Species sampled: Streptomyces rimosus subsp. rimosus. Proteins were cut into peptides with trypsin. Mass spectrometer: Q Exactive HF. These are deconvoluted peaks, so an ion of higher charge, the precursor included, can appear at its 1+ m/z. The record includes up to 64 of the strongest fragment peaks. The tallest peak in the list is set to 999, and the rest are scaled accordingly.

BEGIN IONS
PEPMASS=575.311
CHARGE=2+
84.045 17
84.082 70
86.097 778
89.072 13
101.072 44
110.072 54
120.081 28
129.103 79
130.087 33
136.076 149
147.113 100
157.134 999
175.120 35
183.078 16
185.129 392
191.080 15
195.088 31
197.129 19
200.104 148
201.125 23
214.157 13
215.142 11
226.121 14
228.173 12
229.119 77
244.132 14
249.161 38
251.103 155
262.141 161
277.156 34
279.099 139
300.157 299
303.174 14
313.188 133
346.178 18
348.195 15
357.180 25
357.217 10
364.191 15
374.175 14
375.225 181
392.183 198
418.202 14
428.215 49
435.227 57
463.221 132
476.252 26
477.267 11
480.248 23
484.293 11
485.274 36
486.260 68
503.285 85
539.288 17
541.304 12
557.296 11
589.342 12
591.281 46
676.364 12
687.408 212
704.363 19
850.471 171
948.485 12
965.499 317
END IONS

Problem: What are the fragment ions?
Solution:
m/z 157.134: a2
m/z 86.097: L/I immonium
m/z 185.129: b2
m/z 965.499: y8
m/z 300.157: b3
m/z 687.408: y6
m/z 392.183: LDY internal
m/z 375.225: y3
m/z 850.471: y7
m/z 262.141: y2
m/z 251.103: DY-CO internal
m/z 136.076: Y immonium
m/z 200.104: AQ internal
m/z 279.099: DY internal
m/z 313.188: IAQ internal
m/z 463.221: b4
m/z 147.113: y1
m/z 503.285: y4
m/z 129.103: y1-H2O
m/z 229.119: LD internal
m/z 84.082: K-NH3 immonium
m/z 486.260: y4-NH3
m/z 435.227: a4
m/z 428.215: AQID internal
m/z 101.072: Q immonium
m/z 249.161: YI-CO internal
m/z 485.274: y4-H2O
m/z 277.156: YI internal
m/z 130.087: y1-NH3
m/z 476.252: YIAQ internal
m/z 357.180: QID internal
m/z 201.125: LD-CO internal
m/z 84.045: Q-NH3 immonium
m/z 348.195: YIA internal
m/z 244.132: y2-H2O
m/z 557.296: y5-NH3
m/z 357.217: y3-H2O

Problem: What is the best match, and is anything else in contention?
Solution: ALDYIAQIDK
P(correct): 99%
Also possible: nothing close